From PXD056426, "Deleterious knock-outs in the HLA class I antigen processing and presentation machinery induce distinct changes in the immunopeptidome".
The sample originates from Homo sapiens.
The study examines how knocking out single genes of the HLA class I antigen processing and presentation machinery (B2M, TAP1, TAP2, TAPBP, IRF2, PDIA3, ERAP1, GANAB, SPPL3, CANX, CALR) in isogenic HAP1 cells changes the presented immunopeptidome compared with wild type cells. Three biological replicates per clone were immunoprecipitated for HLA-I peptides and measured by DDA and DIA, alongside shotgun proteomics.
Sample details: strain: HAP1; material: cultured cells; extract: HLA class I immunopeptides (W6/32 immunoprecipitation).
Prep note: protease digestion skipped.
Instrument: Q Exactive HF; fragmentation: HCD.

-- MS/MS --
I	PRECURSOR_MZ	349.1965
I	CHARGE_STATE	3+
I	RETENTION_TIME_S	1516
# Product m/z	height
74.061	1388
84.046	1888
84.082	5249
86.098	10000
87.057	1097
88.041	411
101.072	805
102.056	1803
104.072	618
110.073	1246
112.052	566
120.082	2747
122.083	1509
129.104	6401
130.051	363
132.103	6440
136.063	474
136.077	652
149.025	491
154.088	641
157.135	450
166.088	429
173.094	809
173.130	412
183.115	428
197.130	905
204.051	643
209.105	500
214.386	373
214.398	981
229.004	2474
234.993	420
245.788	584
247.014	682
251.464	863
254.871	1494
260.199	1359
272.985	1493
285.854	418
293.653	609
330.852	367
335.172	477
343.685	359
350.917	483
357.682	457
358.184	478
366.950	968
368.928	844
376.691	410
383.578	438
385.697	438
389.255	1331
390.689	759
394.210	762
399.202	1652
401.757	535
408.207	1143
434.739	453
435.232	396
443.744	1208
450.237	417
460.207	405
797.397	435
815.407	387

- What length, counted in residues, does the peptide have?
  9 residues long.

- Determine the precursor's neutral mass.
  Applying (m/z − 1.00728) × 3 yields 1044.568 Da.

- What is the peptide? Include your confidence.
  KERGDQTVL
Certainty: near certain

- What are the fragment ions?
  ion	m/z
immonium T	74.061
immonium E-H2O	84.046
immonium K-NH3	84.082
immonium L/I	86.098
immonium D	88.041
immonium Q	101.072
immonium E	102.056
y1+	132.103
b5++	293.653
b6++	357.682
b7-H2O++	399.202
b7++	408.207
y8-H2O++	450.237
b7-H2O+	797.397
b7+	815.407

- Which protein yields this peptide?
  Recombining binding protein suppressor of hairless (RBPJ, Q06330), residues 41 to 49.

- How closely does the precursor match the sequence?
  We calculate m/z 349.1927, so the error is +10.8 ppm.